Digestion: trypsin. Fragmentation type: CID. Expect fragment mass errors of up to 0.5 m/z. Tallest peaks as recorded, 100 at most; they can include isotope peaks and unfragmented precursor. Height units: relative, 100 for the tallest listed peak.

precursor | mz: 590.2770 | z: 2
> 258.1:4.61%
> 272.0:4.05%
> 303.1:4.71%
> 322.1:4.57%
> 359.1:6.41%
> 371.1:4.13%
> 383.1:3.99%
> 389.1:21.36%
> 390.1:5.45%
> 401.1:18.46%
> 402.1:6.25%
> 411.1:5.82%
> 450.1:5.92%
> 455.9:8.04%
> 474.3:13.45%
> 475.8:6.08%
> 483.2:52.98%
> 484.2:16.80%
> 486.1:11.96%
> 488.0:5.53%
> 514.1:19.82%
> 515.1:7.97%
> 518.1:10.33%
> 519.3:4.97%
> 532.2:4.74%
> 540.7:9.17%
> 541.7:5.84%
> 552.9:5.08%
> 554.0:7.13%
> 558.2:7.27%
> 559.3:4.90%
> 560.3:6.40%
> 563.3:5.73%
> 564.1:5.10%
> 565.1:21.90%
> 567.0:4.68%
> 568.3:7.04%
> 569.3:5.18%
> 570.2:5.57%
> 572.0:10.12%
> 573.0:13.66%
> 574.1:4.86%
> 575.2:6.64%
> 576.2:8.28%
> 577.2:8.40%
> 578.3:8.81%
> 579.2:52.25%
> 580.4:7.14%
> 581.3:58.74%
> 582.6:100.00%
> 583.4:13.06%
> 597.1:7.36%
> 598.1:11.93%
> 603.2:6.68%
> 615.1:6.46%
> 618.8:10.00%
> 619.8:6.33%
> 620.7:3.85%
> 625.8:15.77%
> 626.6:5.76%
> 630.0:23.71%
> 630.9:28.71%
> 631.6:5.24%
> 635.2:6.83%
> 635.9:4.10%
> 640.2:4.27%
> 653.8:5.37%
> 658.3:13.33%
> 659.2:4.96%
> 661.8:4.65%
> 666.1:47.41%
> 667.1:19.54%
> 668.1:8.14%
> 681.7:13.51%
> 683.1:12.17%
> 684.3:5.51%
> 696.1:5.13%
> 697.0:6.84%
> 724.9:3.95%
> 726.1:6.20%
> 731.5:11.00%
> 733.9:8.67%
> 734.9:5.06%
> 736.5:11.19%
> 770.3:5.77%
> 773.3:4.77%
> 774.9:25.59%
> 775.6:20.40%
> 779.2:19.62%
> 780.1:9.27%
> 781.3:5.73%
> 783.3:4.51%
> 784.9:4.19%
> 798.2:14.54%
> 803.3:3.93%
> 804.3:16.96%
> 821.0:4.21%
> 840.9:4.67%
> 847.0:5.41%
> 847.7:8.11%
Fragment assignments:
322.1: y(2)
450.1: y(3)
565.1: y(4)
666.1: y(5)
779.2: y(6)
483.2: y(7)²⁺
540.7: y(8)²⁺
401.1: b(3)
514.1: b(4)
383.1: b(3)-H2O
597.1: b(5)-H2O
581.3: prec-H2O²⁺
402.1: b(3) M+1
515.1: b(4) M+1
667.1: y(5) M+1
780.1: y(6) M+1
Top hit: VDWLTDQM[+15.9949]R
Match confidence: 99%
Modifications: oxidation on M8 | Formula: C50H78N14O17S | Precursor mass error: +0.4 ppm | Explained intensity: 27% | Backbone bonds with an ion: 7 of 8 | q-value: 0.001 | Neutral mass: 1178.539 Da | Order not fixed by the main ion series: M8-R9